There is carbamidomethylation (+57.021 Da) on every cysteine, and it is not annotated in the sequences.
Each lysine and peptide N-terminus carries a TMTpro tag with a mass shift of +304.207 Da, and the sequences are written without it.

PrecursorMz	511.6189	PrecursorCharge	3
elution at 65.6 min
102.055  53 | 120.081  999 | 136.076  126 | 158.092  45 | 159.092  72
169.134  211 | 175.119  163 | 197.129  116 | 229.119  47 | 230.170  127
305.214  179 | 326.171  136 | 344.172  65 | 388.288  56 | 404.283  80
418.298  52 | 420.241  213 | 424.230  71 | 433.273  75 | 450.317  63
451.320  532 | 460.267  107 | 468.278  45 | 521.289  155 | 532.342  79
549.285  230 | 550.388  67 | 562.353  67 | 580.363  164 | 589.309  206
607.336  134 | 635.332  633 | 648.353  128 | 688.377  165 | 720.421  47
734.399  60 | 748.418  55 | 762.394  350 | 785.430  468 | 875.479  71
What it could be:
#1 DTNIPVEVWR, probability 0.99
Formula: C63[13C]7H110N16[15N]2O20
Share of listed intensity explained: 43%
Bond coverage: 8 of 9
Precursor neutral mass: 1531.835 Da
Assigned peaks:
  175.119 y1 +R
  460.267 y3 +VW
  589.309 y4 +E
  688.377 y5 +V
  785.430 y6 +P
  420.241 b1 +D
  521.289 b2 +T
  635.332 b3 +N
  748.418 b4 +I
  158.092 y1-NH3
  344.172 y2-NH3
  607.336 a3
  720.421 a4
  326.171 int(PVE)
  102.055 Imm-E
  159.092 Imm-W
  305.214 intact tag

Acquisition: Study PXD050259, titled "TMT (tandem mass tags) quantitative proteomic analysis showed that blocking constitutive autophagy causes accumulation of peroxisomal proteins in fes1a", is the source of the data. Source species: Arabidopsis thaliana. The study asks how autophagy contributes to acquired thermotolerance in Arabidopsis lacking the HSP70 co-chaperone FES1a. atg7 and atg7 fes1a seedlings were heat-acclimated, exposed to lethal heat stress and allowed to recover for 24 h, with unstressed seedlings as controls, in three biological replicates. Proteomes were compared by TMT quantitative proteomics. Recorded for this sample: material: seedlings; medium: MS solid medium. Proteolysis was carried out with trypsin. Spectra from Q Exactive HF, fragmentation method HCD.